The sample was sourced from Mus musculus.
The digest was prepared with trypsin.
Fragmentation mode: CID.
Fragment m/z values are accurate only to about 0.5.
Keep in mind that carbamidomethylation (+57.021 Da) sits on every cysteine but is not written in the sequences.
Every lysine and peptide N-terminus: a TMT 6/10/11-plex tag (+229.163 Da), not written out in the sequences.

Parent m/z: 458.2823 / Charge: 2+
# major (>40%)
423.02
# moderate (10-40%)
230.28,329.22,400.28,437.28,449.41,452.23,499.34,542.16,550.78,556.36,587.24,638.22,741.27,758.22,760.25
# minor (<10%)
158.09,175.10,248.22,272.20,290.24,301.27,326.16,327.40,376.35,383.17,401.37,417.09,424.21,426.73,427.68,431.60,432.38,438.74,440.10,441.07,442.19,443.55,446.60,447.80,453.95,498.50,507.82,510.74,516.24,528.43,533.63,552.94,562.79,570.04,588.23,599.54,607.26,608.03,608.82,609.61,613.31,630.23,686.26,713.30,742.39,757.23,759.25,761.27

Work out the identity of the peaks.
175.10 -> y1 +R | 516.24 -> y5 | 587.24 -> y6 +A | 329.22 -> b1 +V | 400.28 -> b2 +A | 499.34 -> b3 +V | 556.36 -> b4 +G | 613.31 -> b5 +G | 158.09 -> y1-17 | 301.27 -> a1 | 449.41 -> prec-18^2 | 401.37 -> b2 isotope | 588.23 -> y6 isotope

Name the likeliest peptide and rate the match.
VAVGGQR (very high)

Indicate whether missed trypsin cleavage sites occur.
No missed sites.

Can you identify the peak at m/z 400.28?
Ion b2 is the peak at m/z 400.28: the first 2 residues (VA), charge 1+.